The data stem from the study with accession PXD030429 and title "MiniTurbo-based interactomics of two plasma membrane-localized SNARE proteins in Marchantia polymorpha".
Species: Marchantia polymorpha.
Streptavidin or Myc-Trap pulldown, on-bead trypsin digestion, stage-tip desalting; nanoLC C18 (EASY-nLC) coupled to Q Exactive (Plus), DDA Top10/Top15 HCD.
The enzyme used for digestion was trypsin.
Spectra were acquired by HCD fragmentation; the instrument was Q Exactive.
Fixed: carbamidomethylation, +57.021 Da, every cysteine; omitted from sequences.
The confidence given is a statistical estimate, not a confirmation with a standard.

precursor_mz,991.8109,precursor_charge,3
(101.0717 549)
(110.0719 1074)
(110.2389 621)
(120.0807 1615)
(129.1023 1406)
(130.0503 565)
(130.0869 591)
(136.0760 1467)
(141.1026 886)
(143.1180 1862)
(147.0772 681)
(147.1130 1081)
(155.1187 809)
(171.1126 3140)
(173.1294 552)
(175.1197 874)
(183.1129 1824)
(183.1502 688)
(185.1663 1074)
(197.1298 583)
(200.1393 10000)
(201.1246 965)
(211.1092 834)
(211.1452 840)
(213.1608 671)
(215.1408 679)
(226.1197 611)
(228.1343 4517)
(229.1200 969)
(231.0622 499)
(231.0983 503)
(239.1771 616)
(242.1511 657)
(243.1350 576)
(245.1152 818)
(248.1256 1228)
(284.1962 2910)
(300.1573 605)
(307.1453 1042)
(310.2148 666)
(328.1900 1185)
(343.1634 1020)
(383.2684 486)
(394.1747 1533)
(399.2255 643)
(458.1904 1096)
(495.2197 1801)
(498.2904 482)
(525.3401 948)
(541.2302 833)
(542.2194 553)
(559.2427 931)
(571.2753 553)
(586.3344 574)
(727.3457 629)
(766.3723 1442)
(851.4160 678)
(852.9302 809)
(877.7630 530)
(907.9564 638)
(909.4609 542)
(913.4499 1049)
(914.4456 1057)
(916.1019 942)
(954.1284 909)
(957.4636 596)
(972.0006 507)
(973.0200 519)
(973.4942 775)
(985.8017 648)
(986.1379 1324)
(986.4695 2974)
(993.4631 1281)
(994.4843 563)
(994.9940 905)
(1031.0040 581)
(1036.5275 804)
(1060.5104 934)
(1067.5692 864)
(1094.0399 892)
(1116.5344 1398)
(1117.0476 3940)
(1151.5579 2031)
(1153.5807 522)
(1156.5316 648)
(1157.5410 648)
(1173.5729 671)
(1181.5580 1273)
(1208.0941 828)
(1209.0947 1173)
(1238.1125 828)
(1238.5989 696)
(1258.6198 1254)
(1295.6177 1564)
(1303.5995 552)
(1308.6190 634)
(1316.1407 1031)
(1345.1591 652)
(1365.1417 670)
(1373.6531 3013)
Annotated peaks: {"y(1)+": 147.1130, "y(2)+": 307.1453, "y(3)+": 394.1747, "y(4)+": 495.2197, "y(7)+": 766.3723, "y(8)+": 913.4499, "y(10)+": 1156.5316, "y(11)+": 1303.5995, "y(14)++": 851.4160, "y(15)++": 907.9564, "y(16)++": 972.0006, "y(17)++": 1036.5275, "y(18)++": 1094.0399, "y(19)++": 1151.5579, "y(20)++": 1208.0941, "y(21)++": 1258.6198, "y(22)++": 1316.1407, "y(22)+++": 877.7630, "y(23)++": 1373.6531, "y(23)+++": 916.1019, "b(2)+": 228.1343, "b(3)+": 343.1634, "b(4)+": 458.1904, "b(5)+": 559.2427, "b(15)++": 909.4609, "b(17)++": 1031.0040, "y(1)-H2O+": 129.1023, "y(1)-NH3+": 130.0869, "y(23)-NH3++": 1365.1417, "b(2)-NH3+": 211.1092, "b(5)-H2O+": 541.2302, "b(5)-NH3+": 542.2194, "b(16)-H2O++": 957.4636, "a(2)+": 200.1393, "parent-H2O+++": 985.8017, "parent-NH3+++": 986.1379, "TI-H2O internal": 197.1298, "LD-CO internal": 201.1246, "TI internal": 215.1408, "LD internal": 229.1200, "DD internal": 231.0622, "EL internal": 243.1350, "F immonium": 120.0807, "y(8)+ isotope": 914.4456, "parent-NH3+++ isotope": 986.4695, "y(10)+ isotope": 1157.5410}
Peptide matches:
  NLDDTIDDEKLRELFNEFGTITSCK: firm, 99%
Molecular formula: C127H201N33O47S | Calculated monoisotopic mass: 2972.4073 Da | Precursor mass error: +1.2 ppm | Share of listed intensity explained: 53% | Backbone bonds with an ion: 18 of 24 | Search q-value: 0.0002 | Measured neutral mass: 2972.411 Da | Residues whose order the peaks leave open: N1-L2, R12-L14, N16-E17, G19-I21